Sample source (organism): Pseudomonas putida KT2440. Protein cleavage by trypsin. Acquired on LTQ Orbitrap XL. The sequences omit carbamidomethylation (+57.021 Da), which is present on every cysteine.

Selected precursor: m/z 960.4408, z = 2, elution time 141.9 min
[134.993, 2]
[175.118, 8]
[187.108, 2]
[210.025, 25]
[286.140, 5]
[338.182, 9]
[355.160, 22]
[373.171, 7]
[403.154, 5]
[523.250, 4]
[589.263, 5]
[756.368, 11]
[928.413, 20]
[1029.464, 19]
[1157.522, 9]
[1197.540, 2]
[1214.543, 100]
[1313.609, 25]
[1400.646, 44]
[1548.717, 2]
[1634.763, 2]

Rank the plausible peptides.
ADVSFSVGQTGDSTMVYR
Posterior probability: 0.99

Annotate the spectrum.
175.118  y1
187.108  int(VS)
286.140  b3
338.182  y2
355.160  b4-H2O
373.171  b4
589.263  b6-H2O
756.368  y6
928.413  y8
1029.464  y9
1157.522  y10
1214.543  y11
1313.609  y12
1400.646  y13

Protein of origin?
Lipid A deacylase (pagL-I, Q88PW1), residues 24 to 41.

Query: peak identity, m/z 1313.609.
The peak at m/z 1313.609 is the ion y12, which here means the last 12 residues (VGQTGDSTMVYR), charge 1+.